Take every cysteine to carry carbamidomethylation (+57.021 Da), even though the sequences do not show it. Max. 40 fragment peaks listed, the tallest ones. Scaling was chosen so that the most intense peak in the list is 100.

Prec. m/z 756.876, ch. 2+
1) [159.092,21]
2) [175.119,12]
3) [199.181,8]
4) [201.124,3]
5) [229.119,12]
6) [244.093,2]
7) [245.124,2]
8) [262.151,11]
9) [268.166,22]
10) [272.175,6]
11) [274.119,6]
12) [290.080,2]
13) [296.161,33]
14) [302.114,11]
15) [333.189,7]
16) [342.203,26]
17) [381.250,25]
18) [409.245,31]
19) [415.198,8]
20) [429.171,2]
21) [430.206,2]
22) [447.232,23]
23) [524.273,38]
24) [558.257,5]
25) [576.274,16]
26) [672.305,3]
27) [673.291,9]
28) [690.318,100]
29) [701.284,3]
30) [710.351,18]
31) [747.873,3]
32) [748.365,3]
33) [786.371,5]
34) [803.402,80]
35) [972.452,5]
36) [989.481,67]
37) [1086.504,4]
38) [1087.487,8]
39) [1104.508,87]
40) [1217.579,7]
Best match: [-17.0265]-QAIIDWINENASR
Confidence: secure, 99%
Not ruled out: none
PTMs: cyclisation to pyroglutamate on the N-terminus
Calculated mass: 1511.7369 Da
Matched intensity: 96%
Cleavages seen: 10 of 12
Measured neutral mass: 1511.737 Da
Labelled peaks:
mz,ion
690.318,y6
1104.508,y9
803.402,y7
989.481,y8
524.273,b5
296.161,b3
409.245,b4
342.203,IID internal
381.250,a4
447.232,y4
268.166,a3
159.092,immonium W
710.351,b6
576.274,y5
229.119,ID internal
175.119,y1
262.151,y2
302.114,DW internal
673.291,y6-NH3
1087.487,y9-NH3
415.198,IDW internal
333.189,y3
274.119,DW-CO internal
972.452,y8-NH3
786.371,y7-NH3
1086.504,y9-H2O
748.365,precursor-NH3^2+
672.305,y6-H2O
201.124,ID-CO internal
747.873,precursor-H2O^2+
244.093,NE internal
429.171,NENA internal
430.206,y4-NH3
245.124,y2-NH3

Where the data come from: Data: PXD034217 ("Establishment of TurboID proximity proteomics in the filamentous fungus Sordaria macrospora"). The sample was prepared from Sordaria macrospora. Experimental condition: material: mycelium; medium: Sordaria Westergaard's medium with 50 nM biotin and 40 mg/L arginine; time: 4 days growth; treatment: biotin boost 10 µM, 30 min; extract: biotin affinity purification (Strep-Tactin). The proteins were cleaved with trypsin. What were the spectra measured on? Q Exactive HF. Fragments with a clear isotope pattern were recalculated as singly charged ions.